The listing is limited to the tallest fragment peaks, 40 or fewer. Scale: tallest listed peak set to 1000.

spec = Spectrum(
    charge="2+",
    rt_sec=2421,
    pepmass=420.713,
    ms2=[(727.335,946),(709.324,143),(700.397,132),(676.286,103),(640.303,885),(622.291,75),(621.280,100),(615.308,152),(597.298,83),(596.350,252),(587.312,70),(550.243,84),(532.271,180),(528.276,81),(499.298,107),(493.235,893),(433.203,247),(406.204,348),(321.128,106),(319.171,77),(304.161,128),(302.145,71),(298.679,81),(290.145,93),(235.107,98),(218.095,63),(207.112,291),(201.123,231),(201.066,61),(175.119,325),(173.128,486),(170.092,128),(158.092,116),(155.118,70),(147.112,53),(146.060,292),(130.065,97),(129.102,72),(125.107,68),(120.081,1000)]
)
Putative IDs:
  LSFSSSGR 99%
Formula: C35H57N11O13
Calculated monoisotopic mass: 839.4137 Da
Intensity explained: 67%
Bonds covered: 6 of 7
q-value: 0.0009
Assignments:
ion	m/z
y1	175.119
y3	319.171
y4	406.204
y5	493.235
y6	640.303
y7	727.335
b2	201.123
y1-NH3	158.092
y3-NH3	302.145
y6-H2O	622.291
y7-H2O	709.324
a2	173.128
int SF-CO	207.112
int SF	235.107
F immonium	120.081
Another precursor seems to contribute: LREESLVEER (3+, m/z 420.56): y2 304.161, y3 433.203, b4 528.276, y4 532.271, b5 615.308

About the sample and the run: The sample was prepared from Marchantia polymorpha. Protease: trypsin. Run on Orbitrap Exploris 480, fragmented with HCD.